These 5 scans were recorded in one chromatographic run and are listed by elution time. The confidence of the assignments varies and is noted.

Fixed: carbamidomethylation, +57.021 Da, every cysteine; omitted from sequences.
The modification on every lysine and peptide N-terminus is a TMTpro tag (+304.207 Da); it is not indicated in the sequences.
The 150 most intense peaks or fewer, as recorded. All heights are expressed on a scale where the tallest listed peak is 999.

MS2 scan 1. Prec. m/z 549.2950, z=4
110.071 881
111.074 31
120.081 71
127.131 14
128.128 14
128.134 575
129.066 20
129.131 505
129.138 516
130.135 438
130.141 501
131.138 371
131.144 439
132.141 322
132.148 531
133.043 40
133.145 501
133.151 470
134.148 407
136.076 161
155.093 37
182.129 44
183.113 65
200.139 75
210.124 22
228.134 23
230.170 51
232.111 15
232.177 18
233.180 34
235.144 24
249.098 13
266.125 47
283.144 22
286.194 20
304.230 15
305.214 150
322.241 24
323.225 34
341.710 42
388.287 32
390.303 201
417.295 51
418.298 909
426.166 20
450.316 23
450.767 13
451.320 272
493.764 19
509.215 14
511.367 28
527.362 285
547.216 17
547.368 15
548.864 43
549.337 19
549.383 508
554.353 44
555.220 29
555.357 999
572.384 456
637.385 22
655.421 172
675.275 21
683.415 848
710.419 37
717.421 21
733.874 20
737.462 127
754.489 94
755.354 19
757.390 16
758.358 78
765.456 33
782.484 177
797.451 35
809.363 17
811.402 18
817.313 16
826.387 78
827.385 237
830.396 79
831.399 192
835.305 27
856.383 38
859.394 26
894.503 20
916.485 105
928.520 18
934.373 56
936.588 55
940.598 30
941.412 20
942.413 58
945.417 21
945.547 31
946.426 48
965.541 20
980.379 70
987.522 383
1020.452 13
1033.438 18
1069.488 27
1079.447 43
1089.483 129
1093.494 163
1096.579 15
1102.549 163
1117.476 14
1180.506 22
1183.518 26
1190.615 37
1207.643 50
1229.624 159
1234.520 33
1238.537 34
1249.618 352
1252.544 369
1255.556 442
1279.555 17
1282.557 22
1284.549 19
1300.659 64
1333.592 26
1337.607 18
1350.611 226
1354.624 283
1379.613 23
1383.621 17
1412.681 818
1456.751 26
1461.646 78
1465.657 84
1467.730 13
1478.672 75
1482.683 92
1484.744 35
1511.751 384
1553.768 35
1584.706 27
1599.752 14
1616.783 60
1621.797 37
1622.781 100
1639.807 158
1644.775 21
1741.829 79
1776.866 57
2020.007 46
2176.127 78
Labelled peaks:
ion	m/z
y1 +K	451.320
y3 +CV	710.419
y4 +S	797.451
y5 +P	894.503
y6 +A	965.541
y7 +D(na)	1102.549
y8 +F	1249.618
y9 +Y	1412.681
y10 +V	1511.751
y11 +Q	1639.807
y12 +H	1776.866
b1 +L	418.298
b2 +H	555.357
b3 +Q	683.415
b4 +V	782.484
b5 +Y	945.547
b7 +FD(na)	1229.624
b8 +A	1300.659
b10 +PS	1484.744
b11 +C	1644.775
y11-H2O	1621.797
y11-NH3	1622.781
y11-H2O^2+	811.402
b4-NH3	765.456
b5-NH3	928.520
b10-NH3	1467.730
b10-H2O^2+	733.874
a1	390.303
a2	527.362
a3	655.421
a4	754.489
a10	1456.751
a11	1616.783
int QV-CO	200.139
int QV	228.134
int HQ	266.125
int VYFD(na)	547.216
imm. H	110.071
imm. F	120.081
imm. C(cam)	133.043
imm. Y	136.076
whole tag	305.214
reporter	127.131
reporter	128.128
reporter	128.134
reporter	129.131
reporter	129.138
reporter	130.135
reporter	130.141
reporter	131.138
reporter	131.144
reporter	132.141
reporter	132.148
reporter	133.145
reporter	133.151
reporter	134.148
imm. H isotope	111.074
ID: LHQVYFDAPSCVK and a sodium ion in place of a proton (+21.982 Da), position not fixed by the fragments, highly likely
Protein: Synaptophysin (Syp, P07825)
Protein's organism: Rattus norvegicus

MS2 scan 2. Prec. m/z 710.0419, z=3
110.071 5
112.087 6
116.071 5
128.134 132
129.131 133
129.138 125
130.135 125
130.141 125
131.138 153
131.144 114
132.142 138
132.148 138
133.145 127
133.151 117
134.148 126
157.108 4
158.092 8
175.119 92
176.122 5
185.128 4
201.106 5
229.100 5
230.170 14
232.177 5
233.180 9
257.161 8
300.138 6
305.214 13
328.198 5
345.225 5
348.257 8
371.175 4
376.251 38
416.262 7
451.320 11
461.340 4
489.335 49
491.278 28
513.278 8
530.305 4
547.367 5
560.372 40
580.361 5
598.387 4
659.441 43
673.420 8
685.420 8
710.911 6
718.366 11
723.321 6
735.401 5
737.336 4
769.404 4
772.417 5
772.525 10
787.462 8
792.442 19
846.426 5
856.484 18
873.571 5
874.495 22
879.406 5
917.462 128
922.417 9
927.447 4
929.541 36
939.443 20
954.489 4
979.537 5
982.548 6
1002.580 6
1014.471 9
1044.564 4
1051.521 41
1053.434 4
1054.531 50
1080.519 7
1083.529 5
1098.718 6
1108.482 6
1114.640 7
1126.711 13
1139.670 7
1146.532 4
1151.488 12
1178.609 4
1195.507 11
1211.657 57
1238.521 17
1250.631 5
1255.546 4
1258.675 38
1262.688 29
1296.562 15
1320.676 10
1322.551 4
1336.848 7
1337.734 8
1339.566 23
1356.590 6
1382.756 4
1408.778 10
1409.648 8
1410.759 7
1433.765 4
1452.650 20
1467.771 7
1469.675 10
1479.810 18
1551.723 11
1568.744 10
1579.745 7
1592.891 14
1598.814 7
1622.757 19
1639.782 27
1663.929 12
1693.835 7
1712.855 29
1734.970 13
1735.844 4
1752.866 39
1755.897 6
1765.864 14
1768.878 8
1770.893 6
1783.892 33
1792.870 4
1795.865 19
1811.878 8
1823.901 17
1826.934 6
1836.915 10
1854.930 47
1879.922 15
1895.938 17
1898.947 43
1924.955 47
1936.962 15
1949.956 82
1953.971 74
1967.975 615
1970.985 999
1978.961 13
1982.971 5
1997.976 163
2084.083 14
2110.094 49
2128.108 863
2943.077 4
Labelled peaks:
ion	m/z
y1 +R	175.119
y3 +AV	345.225
y4 +A	416.262
y5 +N	530.305
y7 +GM	718.366
y8 +Q	846.426
y9 +A	917.462
y13	1255.546
y14 +T	1356.590
y15 +L	1469.675
y16 +V	1568.744
y17 +A	1639.782
y18 +I	1752.866
b1 +A	376.251
b2 +I	489.335
b3 +A	560.372
b4 +V	659.441
b5 +L	772.525
b6 +T	873.571
b10	1211.657
b12 +AQ	1410.759
b13 +G	1467.771
b14 +M	1598.814
b15 +N	1712.855
b16 +A	1783.892
b17 +A	1854.930
y1-H2O	157.108
y1-NH3	158.092
y2-NH3	257.161
y3-NH3	328.198
y5-NH3	513.278
y12-NH3	1151.488
y13-NH3	1238.521
y14-NH3	1339.566
y15-NH3	1452.650
y16-NH3	1551.723
y17-NH3	1622.757
y18-NH3	1735.844
b17-H2O	1836.915
b18-NH3	1936.962
a1	348.257
a2	461.340
a12	1382.756
a16	1755.897
a17	1826.934
parent	2128.108
imm. R-NH3	112.087
whole tag	305.214
reporter	128.134
reporter	129.131
reporter	129.138
reporter	130.135
reporter	130.141
reporter	131.138
reporter	131.144
reporter	132.142
reporter	132.148
reporter	133.145
reporter	133.151
reporter	134.148
y1 isotope	176.122
ID: AIAVLTSGGDAQGMNAAVR and a sodium ion in place of a proton (+21.982 Da), position not fixed by the fragments, highly likely
Protein: ATP-dependent 6-phosphofructokinase (Pfkm, A0A0G2KBC7)
Protein's organism: Rattus norvegicus

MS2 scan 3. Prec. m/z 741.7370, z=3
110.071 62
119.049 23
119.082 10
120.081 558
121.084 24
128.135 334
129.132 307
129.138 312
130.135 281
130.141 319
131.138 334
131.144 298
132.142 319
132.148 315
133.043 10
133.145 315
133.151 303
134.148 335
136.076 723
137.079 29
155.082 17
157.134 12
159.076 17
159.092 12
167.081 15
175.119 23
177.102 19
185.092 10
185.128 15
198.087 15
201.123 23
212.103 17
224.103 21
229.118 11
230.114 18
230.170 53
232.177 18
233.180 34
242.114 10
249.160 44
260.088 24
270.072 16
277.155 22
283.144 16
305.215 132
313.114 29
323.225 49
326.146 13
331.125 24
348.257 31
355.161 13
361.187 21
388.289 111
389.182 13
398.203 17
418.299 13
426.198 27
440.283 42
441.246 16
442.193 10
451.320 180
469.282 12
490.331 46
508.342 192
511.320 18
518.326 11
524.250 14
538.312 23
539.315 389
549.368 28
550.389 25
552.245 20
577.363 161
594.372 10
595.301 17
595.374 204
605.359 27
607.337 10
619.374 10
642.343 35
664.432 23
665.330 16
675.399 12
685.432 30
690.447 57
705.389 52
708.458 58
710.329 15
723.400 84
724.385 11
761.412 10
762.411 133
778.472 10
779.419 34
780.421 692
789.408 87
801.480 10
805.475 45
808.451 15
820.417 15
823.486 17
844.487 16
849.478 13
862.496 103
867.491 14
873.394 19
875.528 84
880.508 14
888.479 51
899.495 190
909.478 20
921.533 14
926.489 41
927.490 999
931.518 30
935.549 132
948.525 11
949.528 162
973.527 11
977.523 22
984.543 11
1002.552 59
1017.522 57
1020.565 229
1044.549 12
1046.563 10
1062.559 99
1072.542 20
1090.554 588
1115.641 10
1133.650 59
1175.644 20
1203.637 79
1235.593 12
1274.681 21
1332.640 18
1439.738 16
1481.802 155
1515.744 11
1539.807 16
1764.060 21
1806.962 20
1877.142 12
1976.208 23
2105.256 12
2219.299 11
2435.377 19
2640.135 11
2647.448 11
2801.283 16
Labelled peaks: none made
ID: unknown

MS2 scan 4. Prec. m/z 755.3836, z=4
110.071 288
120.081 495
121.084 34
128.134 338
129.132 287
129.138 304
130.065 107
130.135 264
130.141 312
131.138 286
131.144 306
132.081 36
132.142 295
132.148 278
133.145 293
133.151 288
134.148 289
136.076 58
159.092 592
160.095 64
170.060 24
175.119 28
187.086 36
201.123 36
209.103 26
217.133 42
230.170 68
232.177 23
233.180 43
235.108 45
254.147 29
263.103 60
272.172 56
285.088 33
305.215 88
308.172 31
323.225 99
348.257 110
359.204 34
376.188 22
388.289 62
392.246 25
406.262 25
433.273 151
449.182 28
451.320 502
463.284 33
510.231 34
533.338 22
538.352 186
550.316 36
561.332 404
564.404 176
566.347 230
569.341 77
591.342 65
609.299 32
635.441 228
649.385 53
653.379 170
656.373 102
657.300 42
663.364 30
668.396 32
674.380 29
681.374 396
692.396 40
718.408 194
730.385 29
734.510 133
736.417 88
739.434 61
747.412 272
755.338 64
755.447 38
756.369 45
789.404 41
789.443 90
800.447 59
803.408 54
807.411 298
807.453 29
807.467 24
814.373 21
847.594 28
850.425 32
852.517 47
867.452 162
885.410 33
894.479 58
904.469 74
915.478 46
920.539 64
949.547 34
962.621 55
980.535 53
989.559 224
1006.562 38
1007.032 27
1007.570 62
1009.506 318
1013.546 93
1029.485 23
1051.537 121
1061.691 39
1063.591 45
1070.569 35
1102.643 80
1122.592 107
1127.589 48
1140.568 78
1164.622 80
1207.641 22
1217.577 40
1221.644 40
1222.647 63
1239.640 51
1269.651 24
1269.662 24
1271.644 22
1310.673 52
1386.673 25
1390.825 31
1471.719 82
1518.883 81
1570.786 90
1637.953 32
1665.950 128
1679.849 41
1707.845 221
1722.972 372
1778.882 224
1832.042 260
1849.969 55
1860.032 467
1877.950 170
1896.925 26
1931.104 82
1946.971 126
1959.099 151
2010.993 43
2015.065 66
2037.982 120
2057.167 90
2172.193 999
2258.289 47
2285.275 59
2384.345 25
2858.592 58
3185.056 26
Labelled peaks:
ion	m/z
y1 +K	451.320
y2 +D	566.347
y3 +D	681.374
y4 +W	867.452
y5 +L	980.535
y6 +C	1140.568
y7 +V	1239.640
y8 +A	1310.673
b1 +Q	433.273
b2 +Q	561.332
b3 +W	747.412
b4 +F	894.479
b5 +D	1009.506
b6 +L	1122.592
b7 +F	1269.662
b9 +SD	1471.719
b10 +V	1570.786
b11 +H	1707.845
b12 +A	1778.882
b13 +V	1877.950
b14 +C	2037.982
y3-H2O	663.364
y4-NH3	850.425
b3-NH3	730.385
b17-H2O^2+	1217.577
a2	533.338
a11	1679.849
int HA	209.103
int FS	235.108
int FD	263.103
int VHA	308.172
int FDL	376.188
int WFD	449.182
imm. H	110.071
imm. F	120.081
imm. W	159.092
whole tag	305.215
reporter	128.134
reporter	129.132
reporter	129.138
reporter	130.135
reporter	130.141
reporter	131.138
reporter	131.144
reporter	132.142
reporter	132.148
reporter	133.145
reporter	133.151
reporter	134.148
imm. F isotope	121.084
imm. W isotope	160.095
ID: QQWFDLFSDVHAVCLWDDK picked at isotope +1, almost certain
Molecular formula: C127[13C]14H203N29[15N]4O38S
Explained intensity: 53%
Backbone bonds with an ion: 17 of 18
Protein: Cullin-5 (Cul5, Q9JJ31)
Protein's organism: Rattus norvegicus
Residues the ladder does not order: S8-D9

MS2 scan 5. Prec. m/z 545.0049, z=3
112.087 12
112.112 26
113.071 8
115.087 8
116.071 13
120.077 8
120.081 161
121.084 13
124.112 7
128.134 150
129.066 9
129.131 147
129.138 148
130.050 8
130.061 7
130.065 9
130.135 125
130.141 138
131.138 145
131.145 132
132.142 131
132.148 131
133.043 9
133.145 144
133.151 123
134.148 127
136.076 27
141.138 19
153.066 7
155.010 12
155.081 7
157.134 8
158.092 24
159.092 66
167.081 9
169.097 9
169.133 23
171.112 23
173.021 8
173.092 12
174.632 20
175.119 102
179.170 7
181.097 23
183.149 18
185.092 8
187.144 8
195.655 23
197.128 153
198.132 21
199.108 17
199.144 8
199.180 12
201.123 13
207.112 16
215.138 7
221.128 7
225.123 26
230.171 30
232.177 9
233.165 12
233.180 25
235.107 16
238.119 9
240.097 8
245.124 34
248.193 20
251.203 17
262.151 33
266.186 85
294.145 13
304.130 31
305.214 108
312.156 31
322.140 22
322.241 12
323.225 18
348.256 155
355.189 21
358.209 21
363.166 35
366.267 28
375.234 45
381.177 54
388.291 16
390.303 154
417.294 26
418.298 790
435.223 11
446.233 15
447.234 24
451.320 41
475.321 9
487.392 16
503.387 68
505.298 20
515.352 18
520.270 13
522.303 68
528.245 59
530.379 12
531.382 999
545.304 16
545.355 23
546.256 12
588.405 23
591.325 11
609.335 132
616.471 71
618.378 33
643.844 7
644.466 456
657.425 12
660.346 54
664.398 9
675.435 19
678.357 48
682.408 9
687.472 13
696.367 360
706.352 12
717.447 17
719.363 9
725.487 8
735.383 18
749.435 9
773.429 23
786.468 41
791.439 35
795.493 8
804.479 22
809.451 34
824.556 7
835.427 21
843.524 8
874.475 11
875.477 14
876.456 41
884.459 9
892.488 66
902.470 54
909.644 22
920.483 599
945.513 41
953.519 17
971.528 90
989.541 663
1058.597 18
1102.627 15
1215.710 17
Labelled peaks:
ion	m/z
y1 +R	175.119
y2 +S	262.151
y3 +I	375.234
y4 +F	522.303
y5 +S	609.335
y6 +S	696.367
y7 +L	809.451
y8 +T(-h2o)	892.488
y9 +P	989.541
y10 +L	1102.627
y11 +L	1215.710
b1 +I	418.298
b2 +L	531.382
b3 +L	644.466
b5 +PT(-h2o)	824.556
y1-NH3	158.092
y2-NH3	245.124
y3-NH3	358.209
y5-H2O	591.325
y6-H2O	678.357
y7-H2O	791.439
y8-H2O	874.475
y9-H2O	971.528
a1	390.303
a2	503.387
a3	616.471
int T(-h2o)L-CO	169.133
int PT(-h2o)	181.097
int T(-h2o)L	197.128
int LS	201.123
int SF-CO	207.112
int SF	235.107
int SSF-H2O	304.130
int SSF	322.140
int LSSF	435.223
imm. R-NH3	112.087
imm. F	120.081
whole tag	305.214
reporter	128.134
reporter	129.131
reporter	129.138
reporter	130.135
reporter	130.141
reporter	131.138
reporter	131.145
reporter	132.142
reporter	132.148
reporter	133.145
reporter	133.151
reporter	134.148
imm. F isotope	121.084
int T(-h2o)L isotope	198.132
ID: ILLPT(-h2o)LSSFISR, more likely than not; else ILLPTLS(-h2o)SFISR, less likely
Protein: Guided entry of tail-anchored proteins factor 1 (Get1, Q6P6S5)
Protein's organism: Rattus norvegicus

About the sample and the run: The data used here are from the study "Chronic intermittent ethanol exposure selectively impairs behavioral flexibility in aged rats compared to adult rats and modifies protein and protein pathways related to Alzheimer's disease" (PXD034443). The sample comes from Rattus norvegicus. Conditions of this sample: material: hippocampus; time: aged (70 weeks old at start); tmt mix: ethanol gavage and water gavage rats; fraction: 10. Enzyme used for proteolysis: trypsin. The data come from Q Exactive HF.